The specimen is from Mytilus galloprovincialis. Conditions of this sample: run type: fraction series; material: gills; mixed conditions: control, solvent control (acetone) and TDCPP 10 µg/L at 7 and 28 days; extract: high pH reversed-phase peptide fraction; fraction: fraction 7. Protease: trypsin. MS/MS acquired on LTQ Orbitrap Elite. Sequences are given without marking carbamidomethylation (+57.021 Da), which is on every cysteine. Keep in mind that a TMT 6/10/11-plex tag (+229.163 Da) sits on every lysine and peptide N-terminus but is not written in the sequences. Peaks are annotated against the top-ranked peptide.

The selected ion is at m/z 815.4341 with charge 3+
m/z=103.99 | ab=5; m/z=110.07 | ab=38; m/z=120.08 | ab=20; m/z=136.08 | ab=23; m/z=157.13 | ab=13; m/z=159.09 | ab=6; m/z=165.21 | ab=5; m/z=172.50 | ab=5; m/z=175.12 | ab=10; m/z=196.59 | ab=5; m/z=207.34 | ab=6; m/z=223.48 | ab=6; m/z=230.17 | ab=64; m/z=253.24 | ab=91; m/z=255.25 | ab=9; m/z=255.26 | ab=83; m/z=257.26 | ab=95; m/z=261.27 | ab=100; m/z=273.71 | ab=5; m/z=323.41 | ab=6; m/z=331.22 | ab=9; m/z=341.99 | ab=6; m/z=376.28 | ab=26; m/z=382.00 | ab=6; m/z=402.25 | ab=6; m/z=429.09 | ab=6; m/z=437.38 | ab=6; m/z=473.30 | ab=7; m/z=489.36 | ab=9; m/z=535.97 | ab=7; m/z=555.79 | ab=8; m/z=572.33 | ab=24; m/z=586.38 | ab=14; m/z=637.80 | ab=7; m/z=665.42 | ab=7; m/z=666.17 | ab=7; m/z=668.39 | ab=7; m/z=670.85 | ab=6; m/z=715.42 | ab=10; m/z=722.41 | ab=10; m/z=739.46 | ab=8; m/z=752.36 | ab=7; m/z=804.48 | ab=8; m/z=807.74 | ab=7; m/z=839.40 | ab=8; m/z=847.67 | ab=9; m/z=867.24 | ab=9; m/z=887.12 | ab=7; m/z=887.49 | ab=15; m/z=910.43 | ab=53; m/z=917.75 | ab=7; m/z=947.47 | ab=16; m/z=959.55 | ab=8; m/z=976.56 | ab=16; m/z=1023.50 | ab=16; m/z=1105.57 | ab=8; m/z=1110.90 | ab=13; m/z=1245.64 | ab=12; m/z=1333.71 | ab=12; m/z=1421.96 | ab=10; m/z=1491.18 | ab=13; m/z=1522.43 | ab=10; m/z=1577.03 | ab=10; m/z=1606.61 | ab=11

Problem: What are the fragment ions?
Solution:
376.28  y_1
489.36  y_2
804.48  y_4
976.56  y_6
331.22  b_1
752.36  b_5
839.40  b_6
910.43  b_7
1023.50  b_8
959.55  y_6-NH3
1333.71  y_10-NH3
120.08  imm. F
159.09  imm. W
230.17  tag ion

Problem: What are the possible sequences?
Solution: TFGCGSAIASSSLATEWIK, 0.99

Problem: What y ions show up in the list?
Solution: y1, y2, y4 and y6.

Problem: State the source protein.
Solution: Iron-sulfur cluster assembly enzyme ISCU (MGAL_10B042676, A0A8B6FDW2), residues 88 to 106.

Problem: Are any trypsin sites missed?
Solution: Zero missed sites.